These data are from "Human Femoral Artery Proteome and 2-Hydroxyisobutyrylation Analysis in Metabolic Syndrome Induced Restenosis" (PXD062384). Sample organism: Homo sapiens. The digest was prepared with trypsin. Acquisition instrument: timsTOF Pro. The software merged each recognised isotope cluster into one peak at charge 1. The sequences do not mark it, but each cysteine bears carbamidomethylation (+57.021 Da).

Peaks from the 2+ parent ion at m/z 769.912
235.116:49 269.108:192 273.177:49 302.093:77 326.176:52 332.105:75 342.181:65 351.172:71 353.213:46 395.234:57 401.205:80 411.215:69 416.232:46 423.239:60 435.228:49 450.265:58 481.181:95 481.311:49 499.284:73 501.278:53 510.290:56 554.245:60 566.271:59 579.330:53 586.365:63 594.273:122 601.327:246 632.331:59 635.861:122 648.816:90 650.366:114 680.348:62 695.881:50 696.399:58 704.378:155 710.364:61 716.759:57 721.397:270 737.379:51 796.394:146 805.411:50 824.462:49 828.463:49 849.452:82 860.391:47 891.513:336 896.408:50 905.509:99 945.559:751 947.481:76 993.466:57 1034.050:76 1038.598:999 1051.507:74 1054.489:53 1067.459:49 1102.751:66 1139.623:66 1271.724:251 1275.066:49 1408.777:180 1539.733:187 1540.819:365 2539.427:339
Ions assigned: {"945.559": "y9", "269.108": "b2", "704.378": "y13^2", "635.861": "y12^2", "594.273": "b5", "481.181": "b4", "695.881": "y13-17^2", "416.232": "y8-17^2"}
Candidate sequences:
* MHPDIPVSVIFGAR | 0.90
PTMs: none
Bond coverage: 4 of 13
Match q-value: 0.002
Protein: 1-acylglycerol-3-phosphate O-acyltransferase ABHD5 (ABHD5, Q8WTS1)
Position in protein: 284-297
Measured neutral mass: 1537.809 Da